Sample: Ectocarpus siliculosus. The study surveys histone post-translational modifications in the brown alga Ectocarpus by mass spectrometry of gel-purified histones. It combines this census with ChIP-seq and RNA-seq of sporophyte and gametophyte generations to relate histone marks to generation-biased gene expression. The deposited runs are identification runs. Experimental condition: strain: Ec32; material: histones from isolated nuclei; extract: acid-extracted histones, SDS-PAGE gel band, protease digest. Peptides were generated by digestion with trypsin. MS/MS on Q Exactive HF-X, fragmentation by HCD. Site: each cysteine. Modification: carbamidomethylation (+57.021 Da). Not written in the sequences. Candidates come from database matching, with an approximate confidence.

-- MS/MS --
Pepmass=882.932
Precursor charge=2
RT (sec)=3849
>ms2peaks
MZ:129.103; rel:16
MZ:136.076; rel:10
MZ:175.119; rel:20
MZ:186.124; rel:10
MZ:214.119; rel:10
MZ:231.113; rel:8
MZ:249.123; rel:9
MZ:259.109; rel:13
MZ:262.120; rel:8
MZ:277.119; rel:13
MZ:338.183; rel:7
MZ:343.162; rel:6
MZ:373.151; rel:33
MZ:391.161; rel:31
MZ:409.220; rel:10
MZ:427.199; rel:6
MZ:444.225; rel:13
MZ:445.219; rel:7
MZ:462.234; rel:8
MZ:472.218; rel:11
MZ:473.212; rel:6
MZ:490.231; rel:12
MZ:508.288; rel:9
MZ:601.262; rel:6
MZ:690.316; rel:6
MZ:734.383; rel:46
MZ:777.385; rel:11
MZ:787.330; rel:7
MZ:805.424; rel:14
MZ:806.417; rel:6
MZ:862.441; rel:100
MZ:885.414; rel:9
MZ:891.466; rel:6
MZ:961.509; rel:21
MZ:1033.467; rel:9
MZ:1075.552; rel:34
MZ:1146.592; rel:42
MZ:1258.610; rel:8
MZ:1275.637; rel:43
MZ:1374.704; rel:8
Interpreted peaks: 136.076 (immonium Y); 175.119 (y1); 186.124 (NV-CO internal); 214.119 (NV internal); 249.123 (a2); 259.109 (b2-H2O); 262.120 (FN internal); 277.119 (b2); 338.183 (y2); 343.162 (NVE internal); 373.151 (b3-H2O); 391.161 (b3); 409.220 (y3); 462.234 (a4); 472.218 (b4-H2O); 490.231 (b4); 508.288 (y4); 601.262 (b5-H2O); 690.316 (b6); 734.383 (y6); 787.330 (b7-NH3); 805.424 (y7); 862.441 (y8); 885.414 (b8-H2O); 961.509 (y9); 1075.552 (y10); 1146.592 (y11); 1258.610 (y12-NH3); 1275.637 (y12); 1374.704 (y13)
Suggested sequence: EFNVEANVGAPEVAYR
Posterior probability: 0.99
Mods: none; Formula: C78H117N21O26; Calculated monoisotopic mass: 1763.8479 Da; Observed mass: 1763.849 Da; Stretches of unproven order: E1-F2, P11-E12